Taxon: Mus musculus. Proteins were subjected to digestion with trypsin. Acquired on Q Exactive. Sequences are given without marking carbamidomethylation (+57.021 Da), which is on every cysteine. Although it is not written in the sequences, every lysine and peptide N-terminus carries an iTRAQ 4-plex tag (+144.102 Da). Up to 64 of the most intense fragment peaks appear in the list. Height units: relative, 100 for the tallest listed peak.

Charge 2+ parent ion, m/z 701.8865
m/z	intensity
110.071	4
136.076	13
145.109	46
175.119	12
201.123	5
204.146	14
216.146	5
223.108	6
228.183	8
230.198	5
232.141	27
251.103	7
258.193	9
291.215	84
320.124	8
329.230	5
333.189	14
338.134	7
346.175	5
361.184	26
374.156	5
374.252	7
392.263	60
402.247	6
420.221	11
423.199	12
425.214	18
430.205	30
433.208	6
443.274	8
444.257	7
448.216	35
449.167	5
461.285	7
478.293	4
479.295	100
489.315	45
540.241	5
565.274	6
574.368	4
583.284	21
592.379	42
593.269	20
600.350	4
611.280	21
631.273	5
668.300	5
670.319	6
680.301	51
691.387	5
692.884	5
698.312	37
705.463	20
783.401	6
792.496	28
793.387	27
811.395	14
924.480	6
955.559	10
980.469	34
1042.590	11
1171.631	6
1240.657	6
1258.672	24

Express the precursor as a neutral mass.
By the relation M = (m/z − 1.00728) × 2, M is 1401.758 Da.

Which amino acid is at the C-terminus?
K, lysine.

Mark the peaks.
291.215 y1, 392.263 y2, 479.295 y3, 592.379 y4, 705.463 y5, 792.496 y6, 955.559 y7, 1042.590 y8, 1171.631 y9, 232.141 b1, 361.184 b2, 448.216 b3, 611.280 b4, 698.312 b5, 811.395 b6, 924.480 b7, 374.252 y2-H2O, 461.285 y3-H2O, 574.368 y4-H2O, 430.205 b3-H2O, 593.269 b4-H2O, 680.301 b5-H2O, 793.387 b6-H2O, 204.146 a1, 333.189 a2, 420.221 a3, 583.284 a4, 670.319 a5, 783.401 a6, 692.884 precursor-H2O(2+), 201.123 internal-SL, 223.108 internal-SY-CO, 251.103 internal-SY, 320.124 internal-SYS-H2O, 338.134 internal-SYS, 136.076 Y immonium, 145.109 cleaved tag

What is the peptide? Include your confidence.
SESYSLISTK (confidence 99%)

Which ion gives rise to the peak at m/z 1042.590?
Ion y8 is the peak at m/z 1042.590: the last 8 residues (SYSLISTK), charge 1+.

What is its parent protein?
A-kinase anchor protein 3 (Akap3, O88987), residues 403 to 412.

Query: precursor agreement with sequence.
theoretical_mz=701.8870; error=-0.7 ppm.